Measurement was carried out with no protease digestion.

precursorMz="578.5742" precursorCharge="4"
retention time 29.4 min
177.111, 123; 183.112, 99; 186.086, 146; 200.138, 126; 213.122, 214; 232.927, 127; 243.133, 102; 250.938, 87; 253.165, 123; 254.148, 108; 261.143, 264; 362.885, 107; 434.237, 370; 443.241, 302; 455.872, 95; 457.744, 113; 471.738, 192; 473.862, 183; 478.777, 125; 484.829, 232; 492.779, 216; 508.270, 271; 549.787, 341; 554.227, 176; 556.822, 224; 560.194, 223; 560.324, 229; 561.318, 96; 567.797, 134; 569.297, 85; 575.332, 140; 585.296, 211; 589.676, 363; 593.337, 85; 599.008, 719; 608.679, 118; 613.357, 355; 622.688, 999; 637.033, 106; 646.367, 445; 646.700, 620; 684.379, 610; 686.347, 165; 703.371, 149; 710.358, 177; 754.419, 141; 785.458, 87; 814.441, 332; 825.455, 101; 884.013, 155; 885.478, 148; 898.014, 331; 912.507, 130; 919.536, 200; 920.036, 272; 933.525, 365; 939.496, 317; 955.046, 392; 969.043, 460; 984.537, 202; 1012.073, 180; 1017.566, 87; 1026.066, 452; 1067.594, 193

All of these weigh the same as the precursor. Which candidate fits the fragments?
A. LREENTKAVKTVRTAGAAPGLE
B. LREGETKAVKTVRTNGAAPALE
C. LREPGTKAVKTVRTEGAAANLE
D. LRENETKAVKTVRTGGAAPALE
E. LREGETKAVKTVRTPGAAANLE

(E)
How many b and y ions match? 3 for A, 12 for B, 10 for C, 3 for D and 19 for E.

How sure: 0.99
Matched peaks: 186.09 -> internal-AN, 200.14 -> internal-KA, 243.13 -> y2-H2O, 253.17 -> b2-NH3, 261.14 -> y2, 434.24 -> b8-H2O²⁺, 443.24 -> b8²⁺, 492.78 -> b9²⁺, 556.82 -> b10²⁺, 575.33 -> b16³⁺, 585.30 -> b5, 599.01 -> b17³⁺, 622.69 -> b18³⁺, 646.37 -> b19³⁺, 646.70 -> b19³⁺ 13C, 684.38 -> b20³⁺, 686.35 -> b6, 785.46 -> b14²⁺, 814.44 -> b7, 825.46 -> b15-NH3²⁺, 885.48 -> b8, 898.01 -> b17²⁺, 933.53 -> b18²⁺, 969.04 -> b19²⁺, 984.54 -> b9, 1017.57 -> b20-NH3²⁺, 1026.07 -> b20²⁺